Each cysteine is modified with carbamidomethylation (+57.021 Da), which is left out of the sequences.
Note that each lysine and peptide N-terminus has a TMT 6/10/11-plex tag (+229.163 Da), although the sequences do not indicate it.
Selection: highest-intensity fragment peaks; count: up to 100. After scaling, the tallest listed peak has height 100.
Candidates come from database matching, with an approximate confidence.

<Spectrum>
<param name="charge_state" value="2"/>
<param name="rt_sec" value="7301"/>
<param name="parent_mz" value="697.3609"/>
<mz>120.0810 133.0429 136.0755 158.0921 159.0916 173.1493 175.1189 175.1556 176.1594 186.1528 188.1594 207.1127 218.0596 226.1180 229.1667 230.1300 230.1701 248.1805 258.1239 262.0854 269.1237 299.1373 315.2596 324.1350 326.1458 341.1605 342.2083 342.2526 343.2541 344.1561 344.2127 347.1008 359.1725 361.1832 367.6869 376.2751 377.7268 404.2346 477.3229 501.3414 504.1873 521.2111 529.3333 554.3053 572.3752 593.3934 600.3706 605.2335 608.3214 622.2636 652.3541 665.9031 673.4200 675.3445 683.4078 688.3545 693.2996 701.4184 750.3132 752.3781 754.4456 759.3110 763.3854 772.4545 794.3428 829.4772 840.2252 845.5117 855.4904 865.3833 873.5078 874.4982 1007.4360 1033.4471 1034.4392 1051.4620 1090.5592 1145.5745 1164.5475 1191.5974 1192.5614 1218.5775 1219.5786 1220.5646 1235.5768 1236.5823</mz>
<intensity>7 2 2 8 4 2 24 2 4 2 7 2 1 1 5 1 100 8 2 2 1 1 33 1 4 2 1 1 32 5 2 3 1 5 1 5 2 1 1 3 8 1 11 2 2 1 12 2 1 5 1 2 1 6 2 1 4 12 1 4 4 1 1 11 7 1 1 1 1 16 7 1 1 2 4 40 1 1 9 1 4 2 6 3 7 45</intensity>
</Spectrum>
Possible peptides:
* IWATATCGER [0.99]
Molecular formula: C57[13C]4H97N16[15N]O18S; Theoretical neutral mass: 1392.7023 Da; Share of listed intensity explained: 70%; Protein: Laminin subunit alpha-3 (LAMA3, Q16787); Organism: Homo sapiens; Order taken from the database: none
Ion assignments:
230.1701	tag ion
1051.4620	y9
315.2596	a1
343.2541	b1
175.1189	y1
865.3833	y8
600.3706	b3
701.4184	b4
772.4545	b5
529.3333	b2
504.1873	y4-17
158.0921	y1-17
794.3428	y7
873.5078	b6
344.1561	y3-17
361.1832	y3
622.2636	y5
693.2996	y6
159.0916	W immonium
754.4456	b5-18
1034.4392	y9-17
501.3414	a2
347.1008	internal CGE
1033.4471	y9-18
683.4078	b4-18
605.2335	y5-17
133.0429	C(cam) immonium
341.1605	internal WAT-18
262.0854	internal TC
258.1239	internal WA
572.3752	a3
359.1725	internal WAT
845.5117	a6
521.2111	y4
855.4904	b6-18
218.0596	internal CG
1090.5592	b8
673.4200	a4
688.3545	precursor-18^2
230.1300	internal WA-28

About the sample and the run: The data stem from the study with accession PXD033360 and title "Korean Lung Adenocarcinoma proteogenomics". The biological material was derived from Homo sapiens. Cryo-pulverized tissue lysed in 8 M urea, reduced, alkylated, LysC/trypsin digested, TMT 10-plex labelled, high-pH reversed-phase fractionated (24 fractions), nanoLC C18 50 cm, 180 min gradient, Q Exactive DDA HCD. Sample conditions: material: lung tissue; clinical group: never-smoker lung adenocarcinoma without EGFR or ALK alteration; extract: tryptic peptides, high-pH reversed-phase fraction, global proteome; fraction: 10. Proteolysis: trypsin. The instrument in this experiment was Q Exactive; ions were fragmented by HCD.